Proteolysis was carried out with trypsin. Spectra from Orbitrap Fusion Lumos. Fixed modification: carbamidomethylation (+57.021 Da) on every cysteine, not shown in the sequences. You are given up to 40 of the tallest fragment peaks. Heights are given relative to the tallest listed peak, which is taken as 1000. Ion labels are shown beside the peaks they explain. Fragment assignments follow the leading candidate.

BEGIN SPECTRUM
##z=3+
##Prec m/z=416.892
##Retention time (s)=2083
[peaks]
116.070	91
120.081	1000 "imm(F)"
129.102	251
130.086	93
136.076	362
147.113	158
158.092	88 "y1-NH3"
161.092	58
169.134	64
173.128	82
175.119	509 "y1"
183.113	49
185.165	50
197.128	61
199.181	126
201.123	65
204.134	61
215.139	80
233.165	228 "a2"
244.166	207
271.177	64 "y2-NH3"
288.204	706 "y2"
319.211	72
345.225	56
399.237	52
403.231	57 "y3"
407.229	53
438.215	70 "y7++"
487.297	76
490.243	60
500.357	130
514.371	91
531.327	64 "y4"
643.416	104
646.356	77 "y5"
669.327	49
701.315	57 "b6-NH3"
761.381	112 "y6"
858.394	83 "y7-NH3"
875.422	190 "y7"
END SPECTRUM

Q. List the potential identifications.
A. FLLNN[+0.9840]DKN[+0.9840]IR
Probability: 0.95
Alternative assignments: none

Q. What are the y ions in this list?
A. y1, y2, y3, y4, y5, y6 and y7.

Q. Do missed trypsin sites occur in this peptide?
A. 1: after K7.